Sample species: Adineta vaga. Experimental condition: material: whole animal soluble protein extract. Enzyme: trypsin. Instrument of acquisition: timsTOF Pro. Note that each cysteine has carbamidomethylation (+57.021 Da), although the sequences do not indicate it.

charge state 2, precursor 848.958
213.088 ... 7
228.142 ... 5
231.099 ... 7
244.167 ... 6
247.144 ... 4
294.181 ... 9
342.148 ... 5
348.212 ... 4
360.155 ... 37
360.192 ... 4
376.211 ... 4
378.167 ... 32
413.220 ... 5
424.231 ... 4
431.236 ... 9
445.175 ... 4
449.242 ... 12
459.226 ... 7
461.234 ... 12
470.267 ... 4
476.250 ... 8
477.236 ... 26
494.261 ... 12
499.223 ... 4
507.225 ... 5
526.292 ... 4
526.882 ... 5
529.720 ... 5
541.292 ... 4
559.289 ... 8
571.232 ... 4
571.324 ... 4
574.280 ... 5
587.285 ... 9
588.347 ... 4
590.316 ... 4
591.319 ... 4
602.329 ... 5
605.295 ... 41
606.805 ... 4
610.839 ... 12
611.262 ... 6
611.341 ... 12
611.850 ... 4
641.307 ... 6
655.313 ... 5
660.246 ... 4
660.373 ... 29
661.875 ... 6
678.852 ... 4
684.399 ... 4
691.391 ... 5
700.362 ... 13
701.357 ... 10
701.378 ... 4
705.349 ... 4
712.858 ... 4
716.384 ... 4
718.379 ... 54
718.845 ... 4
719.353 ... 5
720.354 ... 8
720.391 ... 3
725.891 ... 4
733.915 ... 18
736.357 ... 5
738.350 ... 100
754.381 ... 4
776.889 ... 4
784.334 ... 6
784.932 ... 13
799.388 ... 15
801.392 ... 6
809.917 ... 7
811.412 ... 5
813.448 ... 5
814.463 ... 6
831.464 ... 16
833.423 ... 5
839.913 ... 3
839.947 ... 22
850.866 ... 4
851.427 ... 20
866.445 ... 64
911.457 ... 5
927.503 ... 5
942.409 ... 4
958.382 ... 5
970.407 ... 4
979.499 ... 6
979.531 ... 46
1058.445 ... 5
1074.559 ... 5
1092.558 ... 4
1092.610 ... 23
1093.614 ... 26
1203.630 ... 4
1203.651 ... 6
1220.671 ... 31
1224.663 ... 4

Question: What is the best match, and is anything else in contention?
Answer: ETFVQIIKPSMEFK (near certain)

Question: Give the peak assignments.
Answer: 294.181 [y2+], 738.350 [y6+], 866.445 [y7+], 979.531 [y8+], 1092.610 [y9+], 1220.671 [y10+], 610.839 [y10++], 660.373 [y11++], 733.915 [y12++], 231.099 [b2+], 378.167 [b3+], 477.236 [b4+], 605.295 [b5+], 718.379 [b6+], 831.464 [b7+], 1203.651 [y10-NH3+], 602.329 [y10-NH3++], 213.088 [b2-H2O+], 360.155 [b3-H2O+], 459.226 [b4-H2O+], 587.285 [b5-H2O+], 700.362 [b6-H2O+], 701.357 [b6-NH3+], 813.448 [b7-H2O+], 449.242 [a4+], 839.947 [precursor-H2O++], 247.144 [internal-FV], 445.175 [internal-PSME], 476.250 [internal-TFVQ], 611.341 [y10++ isotope], 1093.614 [y9+ isotope]